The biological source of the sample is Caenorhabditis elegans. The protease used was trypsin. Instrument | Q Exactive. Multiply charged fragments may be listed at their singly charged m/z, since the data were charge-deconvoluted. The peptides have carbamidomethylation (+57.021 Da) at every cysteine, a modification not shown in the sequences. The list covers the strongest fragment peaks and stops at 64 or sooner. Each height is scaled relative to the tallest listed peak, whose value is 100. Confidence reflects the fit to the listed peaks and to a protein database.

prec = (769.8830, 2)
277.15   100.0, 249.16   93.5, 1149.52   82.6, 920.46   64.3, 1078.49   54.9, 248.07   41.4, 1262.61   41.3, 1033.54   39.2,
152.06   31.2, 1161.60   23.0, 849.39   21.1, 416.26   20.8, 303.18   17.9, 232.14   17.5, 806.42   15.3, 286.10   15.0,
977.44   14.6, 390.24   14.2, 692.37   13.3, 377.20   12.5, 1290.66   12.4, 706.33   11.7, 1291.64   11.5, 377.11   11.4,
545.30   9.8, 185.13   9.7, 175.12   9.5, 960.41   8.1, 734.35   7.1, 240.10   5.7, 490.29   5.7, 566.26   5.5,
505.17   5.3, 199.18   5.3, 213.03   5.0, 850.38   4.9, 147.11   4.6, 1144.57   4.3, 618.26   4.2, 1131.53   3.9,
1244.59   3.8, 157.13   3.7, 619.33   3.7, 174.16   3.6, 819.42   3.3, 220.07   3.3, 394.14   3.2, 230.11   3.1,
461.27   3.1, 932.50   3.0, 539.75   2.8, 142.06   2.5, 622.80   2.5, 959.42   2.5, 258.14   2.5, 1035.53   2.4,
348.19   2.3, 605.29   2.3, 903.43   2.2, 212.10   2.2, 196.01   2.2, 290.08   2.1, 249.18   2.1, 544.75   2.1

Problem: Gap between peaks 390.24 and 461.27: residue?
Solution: The separation is 71.03, consistent with alanine (A) at residue mass 71.04.

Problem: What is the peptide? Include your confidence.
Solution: YLIATQDDELTEK
Confidence in the match: 99%

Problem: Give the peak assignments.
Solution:
m/z 147.11: y1
m/z 377.20: y3
m/z 490.29: y4
m/z 619.33: y5
m/z 734.35: y6
m/z 849.39: y7
m/z 977.44: y8
m/z 1078.49: y9
m/z 539.75: y9++
m/z 1149.52: y10
m/z 1262.61: y11
m/z 277.15: b2
m/z 390.24: b3
m/z 461.27: b4
m/z 258.14: y2-H2O
m/z 959.42: y8-H2O
m/z 960.41: y8-NH3
m/z 1131.53: y10-H2O
m/z 566.26: y10-H2O++
m/z 1244.59: y11-H2O
m/z 622.80: y11-H2O++
m/z 249.16: a2
m/z 157.13: int(IA-CO)
m/z 185.13: int(IA)
m/z 212.10: int(TQ-H2O)
m/z 230.11: int(TQ)

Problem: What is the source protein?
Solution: rRNA-processing protein UTP23 homolog (C34E10.10, Q95QS4), residues 117 to 129.

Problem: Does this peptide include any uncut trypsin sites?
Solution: None.

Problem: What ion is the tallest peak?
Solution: The ion observed at m/z 277.15 is b2. It represents the first 2 residues (YL), charge 1+.

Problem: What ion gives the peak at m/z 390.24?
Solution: Identity of m/z 390.24: b3 - the first 3 residues (YLI), charge 1+.